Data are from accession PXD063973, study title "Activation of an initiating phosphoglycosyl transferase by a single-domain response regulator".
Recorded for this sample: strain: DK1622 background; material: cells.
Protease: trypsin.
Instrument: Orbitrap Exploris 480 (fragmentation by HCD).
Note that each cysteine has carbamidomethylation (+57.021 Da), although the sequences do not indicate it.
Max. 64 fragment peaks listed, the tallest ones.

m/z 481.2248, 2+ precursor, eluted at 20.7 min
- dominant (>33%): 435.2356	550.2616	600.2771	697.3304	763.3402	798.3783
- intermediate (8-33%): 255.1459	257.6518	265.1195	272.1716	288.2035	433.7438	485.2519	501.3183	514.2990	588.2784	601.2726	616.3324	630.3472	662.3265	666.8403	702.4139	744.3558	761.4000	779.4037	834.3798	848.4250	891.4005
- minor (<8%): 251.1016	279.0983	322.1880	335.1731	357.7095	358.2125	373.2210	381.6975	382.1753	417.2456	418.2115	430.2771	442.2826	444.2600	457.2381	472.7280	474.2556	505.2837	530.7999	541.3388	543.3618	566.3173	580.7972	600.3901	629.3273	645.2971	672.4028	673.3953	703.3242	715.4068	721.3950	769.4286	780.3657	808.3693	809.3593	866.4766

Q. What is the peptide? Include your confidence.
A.
  YTFDYPR (almost certain)

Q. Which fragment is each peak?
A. 255.15 = y2-NH3 | 265.12 = b2 | 272.17 = y2 | 418.21 = y3-NH3 | 435.24 = y3 | 550.26 = y4 | 697.33 = y5 | 780.37 = y6-H2O | 798.38 = y6